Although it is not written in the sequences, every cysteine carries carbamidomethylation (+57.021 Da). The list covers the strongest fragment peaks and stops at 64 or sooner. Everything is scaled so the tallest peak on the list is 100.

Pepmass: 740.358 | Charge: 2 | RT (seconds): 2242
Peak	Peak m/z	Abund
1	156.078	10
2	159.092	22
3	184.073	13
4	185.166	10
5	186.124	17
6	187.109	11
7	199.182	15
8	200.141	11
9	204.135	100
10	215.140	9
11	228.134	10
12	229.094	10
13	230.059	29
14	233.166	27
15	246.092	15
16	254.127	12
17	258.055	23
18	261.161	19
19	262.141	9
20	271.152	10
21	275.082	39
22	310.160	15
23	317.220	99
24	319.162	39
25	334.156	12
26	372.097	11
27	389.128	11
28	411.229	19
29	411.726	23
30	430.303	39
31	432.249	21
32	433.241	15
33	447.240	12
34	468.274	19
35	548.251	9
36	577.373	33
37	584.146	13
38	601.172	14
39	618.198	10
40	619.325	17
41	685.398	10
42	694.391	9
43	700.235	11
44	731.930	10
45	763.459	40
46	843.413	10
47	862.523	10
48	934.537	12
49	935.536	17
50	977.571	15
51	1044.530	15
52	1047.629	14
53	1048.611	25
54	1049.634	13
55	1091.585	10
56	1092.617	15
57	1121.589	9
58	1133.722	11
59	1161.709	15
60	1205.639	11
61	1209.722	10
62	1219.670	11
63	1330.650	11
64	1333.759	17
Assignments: [(204.135, "y2 +GK"), (317.220, "y3 +L"), (430.303, "y4 +I"), (577.373, "y5 +F"), (763.459, "y6 +W"), (862.523, "y7 +V"), (1091.585, "y9 +ND"), (1205.639, "y10 +N"), (275.082, "b2 +CN"), (389.128, "b3 +N"), (618.198, "b5 +ND"), (186.124, "y2-H2O"), (187.109, "y2-NH3"), (258.055, "b2-NH3"), (372.097, "b3-NH3"), (601.172, "b5-NH3"), (700.235, "b6-NH3"), (229.094, "NN internal"), (233.166, "FI-CO internal"), (261.161, "FI internal"), (334.156, "WF internal"), (447.240, "WFI internal"), (548.251, "DVWF internal"), (159.092, "Imm-W")]
Best candidate: CNNNDVWFILGK, 99%
Monoisotopic mass: 1478.6976 Da; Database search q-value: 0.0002; Order not shown by the fragments: C1-N2, N4-D5, G11-K12

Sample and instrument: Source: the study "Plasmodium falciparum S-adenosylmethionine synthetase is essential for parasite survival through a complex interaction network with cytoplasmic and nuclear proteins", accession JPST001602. The sample: organism: Plasmodium falciparum; strain: NF54; extract: streptavidin pull-down of biotinylated proteins; method: nanoLC-MS/MS Orbitrap Exploris 480 DDA positive mode. Peptides were generated by digestion with trypsin. The fragmentation method was HCD.